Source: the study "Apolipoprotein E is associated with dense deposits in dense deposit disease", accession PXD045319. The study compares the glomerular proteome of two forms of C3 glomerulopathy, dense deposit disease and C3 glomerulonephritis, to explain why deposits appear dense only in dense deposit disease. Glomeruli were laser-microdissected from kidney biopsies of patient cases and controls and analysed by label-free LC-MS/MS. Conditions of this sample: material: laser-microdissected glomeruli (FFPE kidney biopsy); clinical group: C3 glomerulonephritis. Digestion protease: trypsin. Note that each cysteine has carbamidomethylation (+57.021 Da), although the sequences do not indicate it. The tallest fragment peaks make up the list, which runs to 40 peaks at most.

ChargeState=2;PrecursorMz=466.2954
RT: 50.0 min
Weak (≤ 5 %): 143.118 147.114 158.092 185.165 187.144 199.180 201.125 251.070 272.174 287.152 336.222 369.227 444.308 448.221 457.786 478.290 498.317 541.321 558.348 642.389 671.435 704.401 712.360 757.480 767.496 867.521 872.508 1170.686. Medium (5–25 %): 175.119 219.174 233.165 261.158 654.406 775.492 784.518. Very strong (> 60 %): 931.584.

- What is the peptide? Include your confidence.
  FLLNLRR
Match probability: 99%
Next best: none found

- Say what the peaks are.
  175.119 → y1 +R
444.308 → y3 +LR
558.348 → y4 +N
671.435 → y5 +L
336.222 → y5^2+
784.518 → y6 +L
261.158 → b2 +FL
757.480 → b6
158.092 → y1-NH3
541.321 → y4-NH3
654.406 → y5-NH3
767.496 → y6-NH3
233.165 → a2
457.786 → prec-NH3^2+
931.584 → prec